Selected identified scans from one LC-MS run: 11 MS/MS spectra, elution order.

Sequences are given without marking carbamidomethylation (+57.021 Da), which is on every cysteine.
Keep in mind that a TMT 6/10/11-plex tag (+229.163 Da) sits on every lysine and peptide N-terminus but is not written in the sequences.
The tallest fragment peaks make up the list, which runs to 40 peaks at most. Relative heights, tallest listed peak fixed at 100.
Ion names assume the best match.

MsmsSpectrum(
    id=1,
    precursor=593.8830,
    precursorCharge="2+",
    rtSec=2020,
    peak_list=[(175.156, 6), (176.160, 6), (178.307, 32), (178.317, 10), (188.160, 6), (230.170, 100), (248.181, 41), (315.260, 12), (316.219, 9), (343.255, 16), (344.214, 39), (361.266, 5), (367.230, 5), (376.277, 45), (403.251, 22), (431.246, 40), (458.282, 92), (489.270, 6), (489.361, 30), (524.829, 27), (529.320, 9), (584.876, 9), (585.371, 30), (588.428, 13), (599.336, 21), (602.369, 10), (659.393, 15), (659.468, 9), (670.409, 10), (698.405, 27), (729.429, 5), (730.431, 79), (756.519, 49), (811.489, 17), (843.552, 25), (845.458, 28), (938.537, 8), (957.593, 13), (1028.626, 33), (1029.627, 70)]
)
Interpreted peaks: y1 376.277; y2 489.361; y3 588.428; y4 659.468; y5 756.519; y6 843.552; b1 344.214; b2 431.246; b4 599.336; b5 698.405; b6 811.489; a1 316.219; a2 403.251; a5 670.409; precursor-H2O++ 584.876; precursor-NH3++ 585.371; cleaved tag 230.170
What it could be:
  NSPAVLK (prob. 99%)
Calculated monoisotopic mass: 1185.7487 Da

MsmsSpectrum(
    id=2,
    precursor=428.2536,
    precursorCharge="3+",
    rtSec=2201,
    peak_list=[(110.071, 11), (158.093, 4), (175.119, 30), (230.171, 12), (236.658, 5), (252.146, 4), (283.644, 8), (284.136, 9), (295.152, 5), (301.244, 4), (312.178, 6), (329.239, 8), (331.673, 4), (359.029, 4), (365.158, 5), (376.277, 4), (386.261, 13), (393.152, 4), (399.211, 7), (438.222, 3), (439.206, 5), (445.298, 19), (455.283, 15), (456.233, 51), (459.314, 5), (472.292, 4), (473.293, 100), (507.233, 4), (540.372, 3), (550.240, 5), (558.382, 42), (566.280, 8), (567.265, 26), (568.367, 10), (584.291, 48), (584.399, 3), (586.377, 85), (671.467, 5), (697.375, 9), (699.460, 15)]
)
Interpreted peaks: y1 175.119; y2 312.178; y3 399.211; y4 456.233; y5 584.291; y6 697.375; b1 329.239; b2 386.261; b3 473.293; b4 586.377; b5 699.460; y1-NH3 158.093; y2-NH3 295.152; y4-H2O 438.222; y4-NH3 439.206; y5-H2O 566.280; y5-NH3 567.265; y5-H2O++ 283.644; y5-NH3++ 284.136; b3-H2O 455.283; b4-H2O 568.367; a1 301.244; a3 445.298; a4 558.382; a5 671.467; immonium H 110.071; cleaved tag 230.171
What it could be:
  VGSLLQGSHR (prob. 99%)
Calculated monoisotopic mass: 1281.7356 Da

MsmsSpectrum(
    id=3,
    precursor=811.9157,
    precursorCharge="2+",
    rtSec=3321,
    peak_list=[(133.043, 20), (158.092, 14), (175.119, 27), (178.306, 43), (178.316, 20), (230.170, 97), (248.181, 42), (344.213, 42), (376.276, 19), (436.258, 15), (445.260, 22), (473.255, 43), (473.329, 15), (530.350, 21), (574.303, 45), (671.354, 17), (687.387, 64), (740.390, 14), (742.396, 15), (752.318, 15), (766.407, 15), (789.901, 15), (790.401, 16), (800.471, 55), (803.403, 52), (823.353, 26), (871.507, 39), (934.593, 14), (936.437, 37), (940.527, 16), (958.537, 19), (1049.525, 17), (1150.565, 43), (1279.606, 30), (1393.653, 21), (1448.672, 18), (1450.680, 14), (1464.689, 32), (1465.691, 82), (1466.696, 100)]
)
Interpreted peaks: y1 175.119; y6 752.318; y7 823.353; y8 936.437; y9 1049.525; y10 1150.565; y11 1279.606; b1 344.213; b2 473.255; b3 574.303; b4 687.387; b5 800.471; b6 871.507; b7 958.537; y1-NH3 158.092; b7-H2O 940.527; a2 445.260; precursor-NH3++ 803.403; immonium C(cam) 133.043; cleaved tag 230.170
What it could be:
  NETILASCCLGR (prob. 99%)
Calculated monoisotopic mass: 1621.8119 Da

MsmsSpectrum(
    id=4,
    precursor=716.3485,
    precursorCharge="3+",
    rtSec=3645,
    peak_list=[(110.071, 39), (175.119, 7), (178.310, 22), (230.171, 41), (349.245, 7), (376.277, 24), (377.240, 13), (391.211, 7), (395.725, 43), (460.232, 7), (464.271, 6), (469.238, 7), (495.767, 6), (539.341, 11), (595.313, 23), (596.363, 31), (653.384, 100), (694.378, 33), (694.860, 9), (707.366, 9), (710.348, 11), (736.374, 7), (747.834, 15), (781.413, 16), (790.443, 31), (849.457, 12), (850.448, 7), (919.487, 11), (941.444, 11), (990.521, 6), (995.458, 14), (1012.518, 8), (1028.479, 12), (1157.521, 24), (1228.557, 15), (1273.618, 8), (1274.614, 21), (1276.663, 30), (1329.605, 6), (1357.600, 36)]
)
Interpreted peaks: y1 376.277; y2 539.341; y3 596.363; y4 653.384; y5 790.443; y5++ 395.725; y6 919.487; y7 990.521; y7++ 495.767; b1 377.240; b2 464.271; b3 595.313; b4 694.378; b5 781.413; b6 941.444; b7 1028.479; b8 1157.521; b9 1228.557; b10 1357.600; b11++ 747.834; a1 349.245; a10 1329.605; precursor-H2O+++ 710.348; immonium H 110.071; cleaved tag 230.171
What it could be:
  FSMVSCSEAEHGGYK (prob. 99%)
Calculated monoisotopic mass: 2146.0229 Da

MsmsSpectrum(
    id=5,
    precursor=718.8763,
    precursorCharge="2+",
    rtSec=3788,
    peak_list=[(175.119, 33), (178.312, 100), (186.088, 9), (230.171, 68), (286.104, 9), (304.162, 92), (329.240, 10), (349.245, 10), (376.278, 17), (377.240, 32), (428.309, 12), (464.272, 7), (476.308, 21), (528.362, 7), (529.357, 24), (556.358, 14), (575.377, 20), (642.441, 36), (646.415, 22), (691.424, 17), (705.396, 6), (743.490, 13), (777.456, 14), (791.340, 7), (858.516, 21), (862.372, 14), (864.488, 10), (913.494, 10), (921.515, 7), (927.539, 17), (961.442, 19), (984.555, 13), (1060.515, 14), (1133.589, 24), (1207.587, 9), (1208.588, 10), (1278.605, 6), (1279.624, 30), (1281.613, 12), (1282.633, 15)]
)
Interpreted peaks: y1 175.119; y2 304.162; y7 791.340; y8 862.372; y9 961.442; y10 1060.515; b1 377.240; b2 476.308; b3 575.377; b4 646.415; b5 777.456; b6 864.488; b7 921.515; b9 1133.589; a1 349.245; cleaved tag 230.171
What it could be:
  FVVAMSGPDER (prob. 99%)
Calculated monoisotopic mass: 1435.7332 Da

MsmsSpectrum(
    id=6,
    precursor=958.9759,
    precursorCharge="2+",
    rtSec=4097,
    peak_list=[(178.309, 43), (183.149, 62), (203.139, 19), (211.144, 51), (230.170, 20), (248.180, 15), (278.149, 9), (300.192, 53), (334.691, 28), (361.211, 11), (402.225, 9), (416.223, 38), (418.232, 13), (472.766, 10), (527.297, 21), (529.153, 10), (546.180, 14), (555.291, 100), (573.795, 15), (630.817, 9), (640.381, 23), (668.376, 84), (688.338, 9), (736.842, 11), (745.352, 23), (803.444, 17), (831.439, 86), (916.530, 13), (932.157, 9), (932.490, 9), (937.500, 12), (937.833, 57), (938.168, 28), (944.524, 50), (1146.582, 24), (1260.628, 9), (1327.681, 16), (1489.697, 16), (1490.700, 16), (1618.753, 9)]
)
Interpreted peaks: y2 203.139; y3 300.192; b1 361.211; b2 418.232; b3 555.291; b4 668.376; b5 831.439; b6 944.524; b8 1146.582; b8++ 573.795; b9 1260.628; b9++ 630.817; b11 1489.697; b11++ 745.352; b11-NH3++ 736.842; a3 527.297; a4 640.381; a5 803.444; a6 916.530; int PL-CO 183.149; int PL 211.144; cleaved tag 230.170; b11 isotope 1490.700
What it could be:
  MGHIYISDNNDQPLA (prob. 99%)
Calculated monoisotopic mass: 1915.9301 Da

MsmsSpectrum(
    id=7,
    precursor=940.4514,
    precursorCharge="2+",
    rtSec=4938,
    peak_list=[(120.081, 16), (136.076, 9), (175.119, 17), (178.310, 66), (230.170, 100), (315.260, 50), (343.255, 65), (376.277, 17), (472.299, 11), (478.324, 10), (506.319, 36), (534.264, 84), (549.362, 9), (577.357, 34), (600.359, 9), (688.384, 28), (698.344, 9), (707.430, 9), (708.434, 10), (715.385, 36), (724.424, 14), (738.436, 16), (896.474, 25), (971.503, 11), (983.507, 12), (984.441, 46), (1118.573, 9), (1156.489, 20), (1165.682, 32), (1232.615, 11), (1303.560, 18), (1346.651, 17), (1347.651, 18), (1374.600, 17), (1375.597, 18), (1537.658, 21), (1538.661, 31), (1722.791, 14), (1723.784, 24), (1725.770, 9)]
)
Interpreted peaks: y1 175.119; y5 534.264; y9 984.441; y11 1156.489; y12 1303.560; y13 1374.600; y14 1537.658; b1 343.255; b2 506.319; b3 577.357; b4 724.424; b6 896.474; b7 983.507; b10 1346.651; a1 315.260; a2 478.324; a3 549.362; immonium F 120.081; immonium Y 136.076; cleaved tag 230.170; b10 isotope 1347.651; y13 isotope 1375.597; y14 isotope 1538.661
What it could be:
  IYAFGDSFTDTGNSR (prob. 90%)
Calculated monoisotopic mass: 1878.8951 Da

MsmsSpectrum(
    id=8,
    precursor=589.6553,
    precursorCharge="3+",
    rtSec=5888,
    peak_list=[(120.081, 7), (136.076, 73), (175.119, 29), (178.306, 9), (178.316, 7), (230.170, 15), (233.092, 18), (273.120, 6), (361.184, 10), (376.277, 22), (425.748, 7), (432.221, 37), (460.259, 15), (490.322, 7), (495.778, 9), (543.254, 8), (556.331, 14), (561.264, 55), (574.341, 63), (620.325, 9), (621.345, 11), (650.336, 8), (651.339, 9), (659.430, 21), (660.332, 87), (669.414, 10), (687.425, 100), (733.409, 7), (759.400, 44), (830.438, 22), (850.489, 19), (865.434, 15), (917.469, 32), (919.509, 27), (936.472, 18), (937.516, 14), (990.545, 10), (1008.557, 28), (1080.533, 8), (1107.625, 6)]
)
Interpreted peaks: y1 175.119; y3 361.184; y4 432.221; y5 561.264; y6 660.332; y7 759.400; y8 830.438; y9 917.469; y10 1080.533; b4 574.341; b5 687.425; b6 850.489; b7 937.516; b8 1008.557; b9 1107.625; y2-NH3 273.120; y5-H2O 543.254; b4-H2O 556.331; b5-H2O 669.414; b7-H2O 919.509; b8-H2O 990.545; a5 659.430; immonium Y 136.076; cleaved tag 230.170
What it could be:
  IGSSIYSAVVEAADR (prob. 99%)
Calculated monoisotopic mass: 1765.9413 Da

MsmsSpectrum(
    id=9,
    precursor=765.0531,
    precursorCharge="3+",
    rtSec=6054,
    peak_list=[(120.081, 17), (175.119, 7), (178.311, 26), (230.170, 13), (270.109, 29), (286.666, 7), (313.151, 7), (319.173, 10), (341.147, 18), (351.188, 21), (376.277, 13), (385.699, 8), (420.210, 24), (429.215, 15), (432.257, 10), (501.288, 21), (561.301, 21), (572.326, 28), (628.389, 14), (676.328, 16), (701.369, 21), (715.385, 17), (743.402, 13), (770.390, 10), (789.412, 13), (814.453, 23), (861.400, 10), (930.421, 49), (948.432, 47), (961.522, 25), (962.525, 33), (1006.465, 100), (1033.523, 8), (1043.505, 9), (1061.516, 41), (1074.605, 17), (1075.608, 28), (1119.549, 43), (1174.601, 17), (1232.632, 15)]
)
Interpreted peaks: y1 175.119; y3 319.173; y4 432.257; y5 561.301; y6 676.328; y7 789.412; y9 1006.465; y10 1119.549; y11 1232.632; b3 501.288; b4 572.326; b5 701.369; b6 861.400; b7 948.432; b8 1061.516; b9 1174.601; b7-H2O 930.421; b8-H2O 1043.505; a8 1033.523; cleaved tag 230.170
What it could be:
  DGVAECSLLLGCLDELGSR (prob. 99%)
Calculated monoisotopic mass: 2292.1293 Da

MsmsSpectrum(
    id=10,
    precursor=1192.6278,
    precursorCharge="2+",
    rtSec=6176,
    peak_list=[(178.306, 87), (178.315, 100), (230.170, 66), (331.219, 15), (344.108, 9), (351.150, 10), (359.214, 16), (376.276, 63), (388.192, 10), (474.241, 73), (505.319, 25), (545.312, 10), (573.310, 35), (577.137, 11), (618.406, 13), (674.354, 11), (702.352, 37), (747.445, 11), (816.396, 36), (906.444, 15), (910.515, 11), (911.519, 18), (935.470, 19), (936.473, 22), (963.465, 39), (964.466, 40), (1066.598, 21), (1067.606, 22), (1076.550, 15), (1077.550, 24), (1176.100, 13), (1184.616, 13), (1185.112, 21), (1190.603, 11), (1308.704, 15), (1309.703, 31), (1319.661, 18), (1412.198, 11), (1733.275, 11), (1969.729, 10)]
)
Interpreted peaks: y1 376.276; y2 505.319; y3 618.406; y4 747.445; y5 910.515; y7 1066.598; y9 1308.704; b1 359.214; b2 474.241; b3 573.310; b4 702.352; b5 816.396; b6 963.465; b7 1076.550; b8 1190.603; a1 331.219; a3 545.312; a4 674.354; a6 935.470; cleaved tag 230.170; a6 isotope 936.473; b6 isotope 964.466; y7 isotope 1067.606
What it could be:
  EDVENFINQGVYEIEK (prob. 99%)
Calculated monoisotopic mass: 2383.2313 Da

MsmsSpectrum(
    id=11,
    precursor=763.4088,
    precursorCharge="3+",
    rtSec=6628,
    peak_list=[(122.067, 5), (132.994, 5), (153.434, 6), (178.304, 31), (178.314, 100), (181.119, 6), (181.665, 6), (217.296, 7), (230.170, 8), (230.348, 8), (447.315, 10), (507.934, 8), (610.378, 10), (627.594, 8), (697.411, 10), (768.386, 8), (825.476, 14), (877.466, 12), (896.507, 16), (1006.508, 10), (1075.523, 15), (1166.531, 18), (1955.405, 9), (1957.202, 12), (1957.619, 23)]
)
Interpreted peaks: y2 447.315; y3 610.378; y4 697.411; y5 825.476; y6 896.507; b7 877.466; b8 1006.508; b9 1166.531; cleaved tag 230.170
What it could be:
  TFVADGGECLIAQSYAK (prob. 99%)
Calculated monoisotopic mass: 2287.1924 Da

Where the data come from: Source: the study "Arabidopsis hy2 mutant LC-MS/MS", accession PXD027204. Sample from Arabidopsis thaliana. Seedlings lysed in urea/SDS buffer, FASP digestion, TMT6 labelling, offline pre-fractionation on Ultimate 3000, nano-LC-MS/MS on Orbitrap Fusion Lumos with EASY-nLC; Proteome Discoverer 2.1 and Scaffold Q+. The sample: strain: Col-4; material: seedlings; genotype: wild type; medium: half-strength Murashige and Skoog, 1% sucrose, agar; fraction: 5. The peptides come from proteins digested with trypsin. Note that the data were acquired on Orbitrap Fusion Lumos with HCD fragmentation.